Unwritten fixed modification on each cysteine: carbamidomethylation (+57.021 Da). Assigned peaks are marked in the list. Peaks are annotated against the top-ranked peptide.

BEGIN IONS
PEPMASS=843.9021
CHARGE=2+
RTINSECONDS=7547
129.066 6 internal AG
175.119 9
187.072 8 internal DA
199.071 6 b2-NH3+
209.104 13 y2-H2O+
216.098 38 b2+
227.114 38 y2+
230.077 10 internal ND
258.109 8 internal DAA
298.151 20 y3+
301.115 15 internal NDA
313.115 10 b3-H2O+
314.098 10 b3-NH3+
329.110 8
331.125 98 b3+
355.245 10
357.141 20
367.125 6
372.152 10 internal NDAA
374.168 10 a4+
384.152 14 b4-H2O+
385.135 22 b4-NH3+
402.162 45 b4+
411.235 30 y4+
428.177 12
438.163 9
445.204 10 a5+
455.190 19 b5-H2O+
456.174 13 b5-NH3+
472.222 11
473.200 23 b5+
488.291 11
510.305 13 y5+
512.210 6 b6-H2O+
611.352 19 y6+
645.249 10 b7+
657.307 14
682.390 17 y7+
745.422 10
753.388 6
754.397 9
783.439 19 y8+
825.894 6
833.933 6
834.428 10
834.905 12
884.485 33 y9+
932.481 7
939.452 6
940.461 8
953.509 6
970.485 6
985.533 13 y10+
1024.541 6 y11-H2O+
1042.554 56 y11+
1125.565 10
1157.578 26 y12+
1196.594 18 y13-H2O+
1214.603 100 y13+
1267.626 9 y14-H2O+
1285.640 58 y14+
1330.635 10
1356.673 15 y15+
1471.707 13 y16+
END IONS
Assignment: TNDAAGDGTTTATVLAHA, probability 99%
Matched intensity: 80%; Backbone bonds with an ion: 15 of 17; Precursor neutral mass: 1685.790 Da

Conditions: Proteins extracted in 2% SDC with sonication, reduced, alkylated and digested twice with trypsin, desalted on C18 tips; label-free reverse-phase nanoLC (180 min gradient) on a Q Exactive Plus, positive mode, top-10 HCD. The sample: organism: Synechococcus; treatment: cyanophage infection. Protease for the digest: trypsin. Fragmentation = HCD.